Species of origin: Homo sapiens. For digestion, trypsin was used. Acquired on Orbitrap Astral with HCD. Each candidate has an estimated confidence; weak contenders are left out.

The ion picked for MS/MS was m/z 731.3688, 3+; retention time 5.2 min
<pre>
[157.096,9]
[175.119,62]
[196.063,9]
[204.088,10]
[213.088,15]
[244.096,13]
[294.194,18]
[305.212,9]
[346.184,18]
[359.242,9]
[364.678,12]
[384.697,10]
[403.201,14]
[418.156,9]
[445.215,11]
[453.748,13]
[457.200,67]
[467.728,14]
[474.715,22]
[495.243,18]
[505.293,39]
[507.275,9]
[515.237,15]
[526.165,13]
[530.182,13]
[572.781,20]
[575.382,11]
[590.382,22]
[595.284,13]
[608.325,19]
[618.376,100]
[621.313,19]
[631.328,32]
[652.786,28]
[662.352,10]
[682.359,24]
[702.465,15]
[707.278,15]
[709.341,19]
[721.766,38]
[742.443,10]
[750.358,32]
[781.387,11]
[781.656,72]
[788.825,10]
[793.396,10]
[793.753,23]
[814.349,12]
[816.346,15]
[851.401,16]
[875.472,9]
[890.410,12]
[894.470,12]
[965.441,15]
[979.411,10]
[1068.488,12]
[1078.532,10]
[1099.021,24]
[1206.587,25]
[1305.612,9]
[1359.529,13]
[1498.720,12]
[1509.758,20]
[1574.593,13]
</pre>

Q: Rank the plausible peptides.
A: [TMTpro]-SDNETNLQQQVVWGNR (99%)

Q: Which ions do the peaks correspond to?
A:
m/z 175.12: y(1)
m/z 305.21: cleaved tag
m/z 346.18: y(3)
m/z 507.28: b(2)
m/z 515.24: y(4)-NH3
m/z 621.31: b(3)
m/z 631.33: y(5)
m/z 750.36: b(4)
m/z 851.40: b(5)
m/z 965.44: b(6)
m/z 1078.53: b(7)
m/z 1206.59: b(8)